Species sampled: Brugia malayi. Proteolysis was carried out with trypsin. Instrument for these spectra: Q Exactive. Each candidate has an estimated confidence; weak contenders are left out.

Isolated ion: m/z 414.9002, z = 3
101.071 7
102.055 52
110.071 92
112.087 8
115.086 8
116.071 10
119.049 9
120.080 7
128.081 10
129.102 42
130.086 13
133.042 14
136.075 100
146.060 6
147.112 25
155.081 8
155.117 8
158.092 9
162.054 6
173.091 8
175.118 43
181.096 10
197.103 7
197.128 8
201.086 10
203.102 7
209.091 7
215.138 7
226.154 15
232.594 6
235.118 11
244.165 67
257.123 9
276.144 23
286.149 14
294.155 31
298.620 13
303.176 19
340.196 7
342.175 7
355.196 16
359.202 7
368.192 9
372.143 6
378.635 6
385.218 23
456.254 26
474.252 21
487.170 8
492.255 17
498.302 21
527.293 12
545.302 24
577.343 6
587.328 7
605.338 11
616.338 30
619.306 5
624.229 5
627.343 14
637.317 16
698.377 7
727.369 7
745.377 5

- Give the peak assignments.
  E immonium at 102.06, y1 at 175.12, y5 at 616.34, y4 at 545.30, b4 at 385.22, b5 at 498.30, y2 at 303.18, y9-NH3^2+ at 492.26, b6 at 627.34, y2-NH3 at 286.15, y4-H2O at 527.29, y1-NH3 at 158.09, internal NAA at 257.12, b4-NH3 at 368.19, R-NH3 immonium at 112.09, y6-H2O at 727.37, b7 at 698.38, Q immonium at 101.07, y6 at 745.38

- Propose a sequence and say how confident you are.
  1. KNAALEAELQR [0.99]

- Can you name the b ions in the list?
  b4, b5, b6 and b7.

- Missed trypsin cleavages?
  1, located after K1.